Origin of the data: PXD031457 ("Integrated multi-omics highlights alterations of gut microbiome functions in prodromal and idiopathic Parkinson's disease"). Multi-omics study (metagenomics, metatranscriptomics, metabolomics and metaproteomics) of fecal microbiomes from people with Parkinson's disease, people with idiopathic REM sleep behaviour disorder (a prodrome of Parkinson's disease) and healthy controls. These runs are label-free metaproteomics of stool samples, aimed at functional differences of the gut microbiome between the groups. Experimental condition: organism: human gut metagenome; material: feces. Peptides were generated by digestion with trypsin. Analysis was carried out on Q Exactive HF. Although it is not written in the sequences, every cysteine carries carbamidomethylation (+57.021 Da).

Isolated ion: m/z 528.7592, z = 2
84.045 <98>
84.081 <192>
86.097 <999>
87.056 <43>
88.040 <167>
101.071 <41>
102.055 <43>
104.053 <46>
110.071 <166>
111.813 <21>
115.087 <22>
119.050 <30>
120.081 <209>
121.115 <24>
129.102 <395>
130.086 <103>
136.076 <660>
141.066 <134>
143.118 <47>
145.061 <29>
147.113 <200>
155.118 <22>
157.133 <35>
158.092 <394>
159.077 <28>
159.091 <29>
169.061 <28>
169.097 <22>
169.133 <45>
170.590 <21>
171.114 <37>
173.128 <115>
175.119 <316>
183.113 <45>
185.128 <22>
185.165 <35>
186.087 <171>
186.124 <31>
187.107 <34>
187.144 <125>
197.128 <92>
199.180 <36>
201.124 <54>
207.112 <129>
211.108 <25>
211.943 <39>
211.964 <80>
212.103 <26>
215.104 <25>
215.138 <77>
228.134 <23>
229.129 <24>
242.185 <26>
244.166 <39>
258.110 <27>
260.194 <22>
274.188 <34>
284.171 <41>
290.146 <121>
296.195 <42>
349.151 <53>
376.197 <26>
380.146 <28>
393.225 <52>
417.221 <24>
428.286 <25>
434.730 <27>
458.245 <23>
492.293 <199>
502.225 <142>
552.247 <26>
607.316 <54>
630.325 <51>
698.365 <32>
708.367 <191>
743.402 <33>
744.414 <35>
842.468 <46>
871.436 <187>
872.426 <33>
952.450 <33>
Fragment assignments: y1 +R (175.119), y3 +FA (393.225), y4 +V (492.293), y5 +D (607.316), y6 +T (708.367), y7 +Y (871.436), b2 +NA (186.087), b3 +Y (349.151), y2-NH3 (229.129), y3-NH3 (376.197), b2-NH3 (169.061), a1 (87.056), a2 (158.092), int(YTD) (380.146), Imm-D (88.040), Imm-F (120.081), Imm-Y (136.076)
Best hit: NAYTDVFAR
Reliability: 0.99
Competing matches: -
PTMs: none
Elemental formula: C47H69N13O15
Bonds covered: 6 of 8
Measured neutral mass: 1055.504 Da
Stretches of unproven order: N1-A2, F7-A8